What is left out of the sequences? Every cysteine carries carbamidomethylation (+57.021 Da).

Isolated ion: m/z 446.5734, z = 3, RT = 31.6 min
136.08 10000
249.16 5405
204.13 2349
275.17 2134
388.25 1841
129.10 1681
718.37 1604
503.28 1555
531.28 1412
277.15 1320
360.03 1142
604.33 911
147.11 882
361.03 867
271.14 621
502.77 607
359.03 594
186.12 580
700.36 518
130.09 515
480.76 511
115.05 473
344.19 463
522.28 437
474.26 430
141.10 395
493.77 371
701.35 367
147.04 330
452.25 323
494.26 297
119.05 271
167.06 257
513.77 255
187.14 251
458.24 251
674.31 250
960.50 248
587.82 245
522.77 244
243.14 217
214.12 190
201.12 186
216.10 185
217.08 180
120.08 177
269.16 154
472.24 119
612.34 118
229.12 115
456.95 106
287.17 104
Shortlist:
* YLTK[GG]NTDLAGK: 99%
Molecular formula: C58H96N16O20
Calculated mass: 1336.6987 Da
Intensity explained: 80%
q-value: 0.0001
Neutral mass: 1336.698 Da
Order not fixed by the main ion series: none
Identified fragments: y1-H2O 129.10, y1-NH3 130.09, imm. Y 136.08, y1 147.11, y2-H2O 186.12, internal-DL-CO 201.12, y2 204.13, internal-NT 216.10, internal-TD 217.08, internal-DL 229.12, a2 249.16, y3 275.17, b2 277.15, internal-TK[GG] 344.19, y4 388.25, internal-TK[GG]N 458.24, y8-NH3^2 472.24, y8^2 480.76, y5 503.28, y9-H2O^2 522.28, y9-NH3^2 522.77, y9^2 531.28, y10^2 587.82, y6 604.33, y7-H2O 700.36, y7 718.37, y8 960.50

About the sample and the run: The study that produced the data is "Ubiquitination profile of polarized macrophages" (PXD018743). Sample organism: Mus musculus. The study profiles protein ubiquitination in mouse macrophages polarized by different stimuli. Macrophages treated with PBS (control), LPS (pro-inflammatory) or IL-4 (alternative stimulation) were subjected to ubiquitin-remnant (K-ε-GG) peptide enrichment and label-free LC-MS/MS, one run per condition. The sample: material: macrophages; treatment: interleukin-4; extract: K-ε-GG ubiquitin remnant peptide enrichment. The peptides come from proteins digested with trypsin. Instrument: Q Exactive; fragmentation: HCD.